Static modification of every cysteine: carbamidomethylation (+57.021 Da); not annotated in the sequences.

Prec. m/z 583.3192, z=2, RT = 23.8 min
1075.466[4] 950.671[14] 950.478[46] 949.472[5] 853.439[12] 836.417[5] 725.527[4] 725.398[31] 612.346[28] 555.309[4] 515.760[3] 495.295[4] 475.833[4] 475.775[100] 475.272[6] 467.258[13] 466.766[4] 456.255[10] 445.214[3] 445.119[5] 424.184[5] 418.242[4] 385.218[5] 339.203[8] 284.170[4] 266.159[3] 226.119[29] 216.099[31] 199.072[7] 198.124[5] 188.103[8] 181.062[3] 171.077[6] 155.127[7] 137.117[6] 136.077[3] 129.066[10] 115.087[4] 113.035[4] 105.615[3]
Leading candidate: TNPQLGVATEK(+8) - 0.99
PTMs: a heavy SILAC label on K11; Chemical formula: C43[13C]6H84N12[15N]2O18; Precursor error: +0.7 ppm; Cleavages seen: 6 of 10; Protein match: ABC transporter arginine-binding protein 1 (artJ, P30860); Location: 184-194; Measured neutral mass: 1164.624 Da; Order taken from the database: T1-N2, P3-L5, G6-V7
Fragment matches: y9++ 475.775, b2 216.099, internal PQ 226.119, y6 612.346, y9-NH3++ 467.258, y4 456.255, internal PQL 339.203, a2 188.103, b2-NH3 199.072, y1 155.127, y1-H2O 137.117, internal PQ-CO 198.124, y3 385.218, b4-NH3 424.184, internal PQLGV 495.295, y9-H2O++ 466.766, y8-H2O++ 418.242, y2 284.170, y2-H2O 266.159

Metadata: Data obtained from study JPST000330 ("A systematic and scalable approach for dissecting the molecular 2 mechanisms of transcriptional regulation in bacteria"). In terms of species, the sample is from Escherichia coli. SILAC-labelled E. coli lysates were enriched for proteins binding immobilised promoter DNA versus scrambled DNA, digested and analysed by LC-MS/MS on an LTQ Orbitrap Elite. Protease used: trypsin. Instrument: LTQ Orbitrap Elite (fragmentation by HCD).